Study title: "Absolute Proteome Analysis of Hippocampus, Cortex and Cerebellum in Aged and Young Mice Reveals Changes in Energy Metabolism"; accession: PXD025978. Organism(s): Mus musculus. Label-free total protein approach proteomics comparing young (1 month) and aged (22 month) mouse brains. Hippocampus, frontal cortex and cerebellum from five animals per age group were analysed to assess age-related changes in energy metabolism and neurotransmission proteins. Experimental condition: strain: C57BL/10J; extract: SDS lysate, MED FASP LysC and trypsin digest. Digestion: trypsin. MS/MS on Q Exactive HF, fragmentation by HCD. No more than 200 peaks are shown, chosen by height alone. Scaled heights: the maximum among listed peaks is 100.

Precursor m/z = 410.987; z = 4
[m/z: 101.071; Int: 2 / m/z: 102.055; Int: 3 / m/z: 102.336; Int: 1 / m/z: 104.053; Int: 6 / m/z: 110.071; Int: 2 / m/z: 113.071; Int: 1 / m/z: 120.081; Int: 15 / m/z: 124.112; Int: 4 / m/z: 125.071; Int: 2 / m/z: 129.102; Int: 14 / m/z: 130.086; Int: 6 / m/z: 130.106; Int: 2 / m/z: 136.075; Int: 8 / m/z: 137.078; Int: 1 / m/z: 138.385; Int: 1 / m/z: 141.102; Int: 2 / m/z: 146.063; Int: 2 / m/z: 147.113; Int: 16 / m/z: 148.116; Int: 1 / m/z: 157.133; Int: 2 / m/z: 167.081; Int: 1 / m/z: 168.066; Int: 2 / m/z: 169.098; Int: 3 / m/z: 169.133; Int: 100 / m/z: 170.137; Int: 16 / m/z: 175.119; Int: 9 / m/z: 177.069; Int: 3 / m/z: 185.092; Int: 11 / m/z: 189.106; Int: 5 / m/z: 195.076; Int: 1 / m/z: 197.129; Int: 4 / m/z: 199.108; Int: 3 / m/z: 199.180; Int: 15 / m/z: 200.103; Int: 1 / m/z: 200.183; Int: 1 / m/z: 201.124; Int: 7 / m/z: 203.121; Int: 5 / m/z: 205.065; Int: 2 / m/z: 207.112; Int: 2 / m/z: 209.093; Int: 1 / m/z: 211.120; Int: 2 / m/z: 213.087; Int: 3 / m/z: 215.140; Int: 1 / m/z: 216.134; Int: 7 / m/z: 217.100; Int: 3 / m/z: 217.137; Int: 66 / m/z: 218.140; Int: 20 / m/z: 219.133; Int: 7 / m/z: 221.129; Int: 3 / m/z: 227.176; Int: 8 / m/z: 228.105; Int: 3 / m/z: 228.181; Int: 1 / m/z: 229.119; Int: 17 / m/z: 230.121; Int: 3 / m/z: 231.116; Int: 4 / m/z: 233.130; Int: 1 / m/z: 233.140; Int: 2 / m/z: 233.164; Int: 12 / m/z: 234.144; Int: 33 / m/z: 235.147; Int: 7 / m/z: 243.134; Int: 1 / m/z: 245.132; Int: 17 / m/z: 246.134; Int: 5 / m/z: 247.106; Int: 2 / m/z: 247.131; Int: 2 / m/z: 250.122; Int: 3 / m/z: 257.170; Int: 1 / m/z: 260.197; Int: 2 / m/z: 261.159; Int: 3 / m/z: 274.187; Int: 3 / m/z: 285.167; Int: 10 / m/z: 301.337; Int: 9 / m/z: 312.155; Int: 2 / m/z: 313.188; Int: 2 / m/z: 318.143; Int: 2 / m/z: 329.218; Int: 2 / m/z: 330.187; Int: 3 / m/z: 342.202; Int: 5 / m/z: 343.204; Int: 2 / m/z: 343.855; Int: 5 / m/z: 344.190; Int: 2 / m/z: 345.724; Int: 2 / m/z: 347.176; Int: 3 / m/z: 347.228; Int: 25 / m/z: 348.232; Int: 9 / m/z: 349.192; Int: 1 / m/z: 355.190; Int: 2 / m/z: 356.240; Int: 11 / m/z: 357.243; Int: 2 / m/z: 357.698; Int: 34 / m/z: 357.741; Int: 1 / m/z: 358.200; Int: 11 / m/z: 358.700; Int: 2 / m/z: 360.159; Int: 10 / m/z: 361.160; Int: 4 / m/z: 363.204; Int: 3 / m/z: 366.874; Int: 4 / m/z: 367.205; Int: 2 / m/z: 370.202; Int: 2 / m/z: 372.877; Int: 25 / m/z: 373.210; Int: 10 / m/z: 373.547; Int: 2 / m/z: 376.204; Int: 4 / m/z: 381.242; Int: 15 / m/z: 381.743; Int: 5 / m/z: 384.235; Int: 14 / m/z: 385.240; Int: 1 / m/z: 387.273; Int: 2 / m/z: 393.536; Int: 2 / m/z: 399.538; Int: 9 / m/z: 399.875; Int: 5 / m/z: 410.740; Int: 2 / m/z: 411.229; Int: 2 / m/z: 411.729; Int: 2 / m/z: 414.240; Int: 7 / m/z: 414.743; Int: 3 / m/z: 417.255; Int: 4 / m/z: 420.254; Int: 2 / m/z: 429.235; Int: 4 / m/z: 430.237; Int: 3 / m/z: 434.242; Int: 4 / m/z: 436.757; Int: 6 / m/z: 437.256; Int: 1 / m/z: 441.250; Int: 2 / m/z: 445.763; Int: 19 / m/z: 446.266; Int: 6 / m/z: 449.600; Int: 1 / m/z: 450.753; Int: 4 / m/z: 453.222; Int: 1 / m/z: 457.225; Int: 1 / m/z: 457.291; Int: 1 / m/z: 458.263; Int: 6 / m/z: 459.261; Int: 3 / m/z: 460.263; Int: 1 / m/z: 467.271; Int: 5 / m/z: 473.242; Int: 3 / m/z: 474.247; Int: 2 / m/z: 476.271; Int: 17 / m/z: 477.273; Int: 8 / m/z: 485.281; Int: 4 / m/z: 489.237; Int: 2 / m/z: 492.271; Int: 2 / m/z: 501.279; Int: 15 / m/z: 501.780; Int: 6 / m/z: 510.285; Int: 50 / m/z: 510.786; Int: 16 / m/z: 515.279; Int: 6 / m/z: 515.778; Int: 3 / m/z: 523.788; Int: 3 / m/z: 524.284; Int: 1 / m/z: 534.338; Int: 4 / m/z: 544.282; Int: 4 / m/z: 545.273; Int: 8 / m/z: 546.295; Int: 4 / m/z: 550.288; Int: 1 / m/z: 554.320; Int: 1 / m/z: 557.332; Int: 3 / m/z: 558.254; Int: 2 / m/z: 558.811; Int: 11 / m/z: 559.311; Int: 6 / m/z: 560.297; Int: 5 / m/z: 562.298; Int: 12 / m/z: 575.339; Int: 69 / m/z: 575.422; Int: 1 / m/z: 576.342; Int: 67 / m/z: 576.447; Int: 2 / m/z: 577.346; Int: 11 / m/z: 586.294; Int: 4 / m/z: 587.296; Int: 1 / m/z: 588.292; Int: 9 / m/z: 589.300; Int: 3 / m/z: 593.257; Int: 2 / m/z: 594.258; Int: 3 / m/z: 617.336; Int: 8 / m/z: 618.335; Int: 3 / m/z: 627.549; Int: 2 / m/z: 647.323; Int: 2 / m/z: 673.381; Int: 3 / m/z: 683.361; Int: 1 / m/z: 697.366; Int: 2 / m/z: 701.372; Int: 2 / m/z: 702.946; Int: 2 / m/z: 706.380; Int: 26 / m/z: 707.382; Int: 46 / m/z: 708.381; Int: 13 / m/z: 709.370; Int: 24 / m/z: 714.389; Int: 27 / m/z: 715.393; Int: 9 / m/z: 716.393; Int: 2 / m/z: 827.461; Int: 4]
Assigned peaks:
- y1 +K, 147.113
- y3 +NR, 417.255
- y4 +E, 546.295
- y5 +A, 617.336
- y6 +P, 714.389
- y6++, 357.698
- y7++ +L, 414.240
- b3 +RAG, 285.167
- b4 +V, 384.235
- b5 +T, 485.281
- b6 +C, 588.292
- b7 +I, 701.372
- y1-H2O, 129.102
- y1-NH3, 130.086
- y6-NH3, 697.366
- b2-NH3, 211.120
- b5-H2O, 467.271
- b7-H2O, 683.361
- a3, 257.170
- a4, 356.240
- a5, 457.291
- a6, 560.297
- a7, 673.381
- Imm-E, 102.055
- y1-H2O isotope, 130.106
- y1 isotope, 148.116
- a4 isotope, 357.243
- y6++ isotope, 358.200
- y6++ 2nd isotope, 358.700
- b4 isotope, 385.240
- y7++ isotope, 414.743
- b6 isotope, 589.300
- y5 isotope, 618.335
- y6 isotope, 715.393
- y6 2nd isotope, 716.393
Proposed peptides:
1) RAGVTCIILPAENRK 0.99
Modifications: none; Chemical formula: C70H125N23O20S; Calculated mass: 1639.9192 Da; Explained intensity: 16%; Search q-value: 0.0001
Another precursor seems to contribute: MLVELSK/2 at m/z 410.24, with y2 234.144, b2 245.132, y3 347.228, b4 473.242, y4 476.271, y5 575.339